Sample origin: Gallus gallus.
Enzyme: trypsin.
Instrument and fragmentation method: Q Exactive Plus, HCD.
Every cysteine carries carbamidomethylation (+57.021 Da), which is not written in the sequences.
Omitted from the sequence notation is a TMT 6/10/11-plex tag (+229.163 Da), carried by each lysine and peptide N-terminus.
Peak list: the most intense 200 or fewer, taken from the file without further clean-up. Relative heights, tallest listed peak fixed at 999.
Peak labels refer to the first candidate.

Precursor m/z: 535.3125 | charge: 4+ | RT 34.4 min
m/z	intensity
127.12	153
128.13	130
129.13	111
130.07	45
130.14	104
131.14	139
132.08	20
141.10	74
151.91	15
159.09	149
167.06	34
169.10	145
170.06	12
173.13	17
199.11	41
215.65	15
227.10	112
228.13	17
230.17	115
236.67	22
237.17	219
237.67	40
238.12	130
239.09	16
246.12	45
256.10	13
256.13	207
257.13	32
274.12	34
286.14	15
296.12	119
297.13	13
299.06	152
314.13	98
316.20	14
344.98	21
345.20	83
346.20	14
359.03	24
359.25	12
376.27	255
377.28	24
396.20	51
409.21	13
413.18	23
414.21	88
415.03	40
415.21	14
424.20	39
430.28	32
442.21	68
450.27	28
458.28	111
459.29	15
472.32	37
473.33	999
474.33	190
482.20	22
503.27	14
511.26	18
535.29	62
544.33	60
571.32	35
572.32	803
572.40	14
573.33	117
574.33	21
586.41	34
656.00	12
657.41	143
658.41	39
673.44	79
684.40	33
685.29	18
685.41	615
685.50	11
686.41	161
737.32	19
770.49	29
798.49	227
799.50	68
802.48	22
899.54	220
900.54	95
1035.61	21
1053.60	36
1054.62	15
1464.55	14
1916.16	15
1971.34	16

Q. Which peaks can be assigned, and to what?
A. 376.27 y(1), 473.33 y(2), 237.17 y(2)^2, 586.41 y(3), 673.44 y(4), 802.48 y(5), 899.54 y(6), 450.27 y(6)^2, 345.20 b(1), 458.28 b(2), 572.32 b(3), 685.41 b(4), 798.49 b(5), 359.25 y(1)-17, 1035.61 b(8)-18, 430.28 a(2), 544.33 a(3), 657.41 a(4), 770.49 a(5), 141.10 internal PA-28, 169.10 internal PA, 199.11 internal PE-28, 227.10 internal PE, 228.13 internal LN, 238.12 internal PAS-18, 246.12 internal SW-28, 256.13 internal PAS, 274.12 internal SW, 296.12 internal PES-18, 314.13 internal PES, 413.18 internal WPE, 442.21 internal PASW, 159.09 imm(W), 230.17 tag ion, 127.12 tag reporter, 128.13 tag reporter, 129.13 tag reporter, 130.14 tag reporter, 131.14 tag reporter, 237.67 y(2)^2 iso1, 257.13 internal PAS iso1, 346.20 b(1) iso1, 377.28 y(1) iso1, 459.29 b(2) iso1, 474.33 y(2) iso1, 573.33 b(3) iso1, 574.33 b(3) iso2, 658.41 a(4) iso1, 686.41 b(4) iso1, 799.50 b(5) iso1, 900.54 y(6) iso1

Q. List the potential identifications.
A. DLNLLPASWPESLPK
How sure: near certain
Alternatives: none close